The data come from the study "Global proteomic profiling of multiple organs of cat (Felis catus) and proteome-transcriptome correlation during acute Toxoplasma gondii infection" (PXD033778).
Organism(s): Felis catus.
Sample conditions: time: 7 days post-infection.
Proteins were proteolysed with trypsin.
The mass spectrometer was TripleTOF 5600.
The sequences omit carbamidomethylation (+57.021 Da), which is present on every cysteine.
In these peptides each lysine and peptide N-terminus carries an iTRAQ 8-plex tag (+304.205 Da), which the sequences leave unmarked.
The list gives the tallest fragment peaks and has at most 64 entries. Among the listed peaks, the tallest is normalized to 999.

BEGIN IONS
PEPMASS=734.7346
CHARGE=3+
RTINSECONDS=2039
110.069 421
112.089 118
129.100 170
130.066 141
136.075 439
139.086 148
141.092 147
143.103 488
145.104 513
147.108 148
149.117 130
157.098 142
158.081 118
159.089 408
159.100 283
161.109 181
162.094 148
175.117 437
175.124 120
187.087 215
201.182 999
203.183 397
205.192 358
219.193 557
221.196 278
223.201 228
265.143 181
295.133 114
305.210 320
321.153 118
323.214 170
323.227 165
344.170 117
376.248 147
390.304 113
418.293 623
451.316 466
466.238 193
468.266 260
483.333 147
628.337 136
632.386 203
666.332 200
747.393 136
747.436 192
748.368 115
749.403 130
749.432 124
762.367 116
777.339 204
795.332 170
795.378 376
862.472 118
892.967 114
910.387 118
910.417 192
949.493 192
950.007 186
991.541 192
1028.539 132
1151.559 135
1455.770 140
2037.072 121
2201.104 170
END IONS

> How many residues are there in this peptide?
13 residues.

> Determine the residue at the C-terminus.
Arginine, symbol R.

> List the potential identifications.
IVDDLKDEAEQYR
Assignment confidence: 99%

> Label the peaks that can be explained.
136.075 imm Y, 175.117 y1+, 305.210 cleaved tag, 321.153 y2-NH3+, 390.304 a1+, 418.293 b1+, 466.238 y3+, 632.386 b3+, 666.332 y5+, 777.339 y6-H2O+, 795.378 y6+, 892.967 y12++, 910.387 y7+, 1455.770 y9+